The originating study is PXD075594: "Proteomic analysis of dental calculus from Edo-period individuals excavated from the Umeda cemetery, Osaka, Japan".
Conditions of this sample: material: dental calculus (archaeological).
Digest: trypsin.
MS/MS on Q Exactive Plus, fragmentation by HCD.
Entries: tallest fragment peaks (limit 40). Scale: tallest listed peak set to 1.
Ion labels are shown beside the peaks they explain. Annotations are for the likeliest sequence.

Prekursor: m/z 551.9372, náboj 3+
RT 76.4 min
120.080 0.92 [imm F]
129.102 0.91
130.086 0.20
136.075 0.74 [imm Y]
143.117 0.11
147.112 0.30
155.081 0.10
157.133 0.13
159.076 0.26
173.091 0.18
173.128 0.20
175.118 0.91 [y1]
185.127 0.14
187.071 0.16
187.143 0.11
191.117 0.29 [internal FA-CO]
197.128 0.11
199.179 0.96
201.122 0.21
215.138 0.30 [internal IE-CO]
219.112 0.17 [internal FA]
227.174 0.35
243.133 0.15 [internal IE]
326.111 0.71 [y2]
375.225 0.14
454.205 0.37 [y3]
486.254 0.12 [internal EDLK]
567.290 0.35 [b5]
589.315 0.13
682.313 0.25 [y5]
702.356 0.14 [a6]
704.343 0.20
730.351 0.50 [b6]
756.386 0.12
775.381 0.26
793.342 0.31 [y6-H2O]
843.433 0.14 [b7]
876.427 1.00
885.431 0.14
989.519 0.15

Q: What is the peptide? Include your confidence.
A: KFAYGYIEDLKC[+47.9847]R (highly likely, 90%)

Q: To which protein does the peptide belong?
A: Leukocyte elastase inhibitor (SERPINB1, P30740), residues 203 to 215.

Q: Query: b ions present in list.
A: b5, b6 and b7.

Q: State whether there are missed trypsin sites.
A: Yes, 2; the enzyme did not cut after K1 and K11.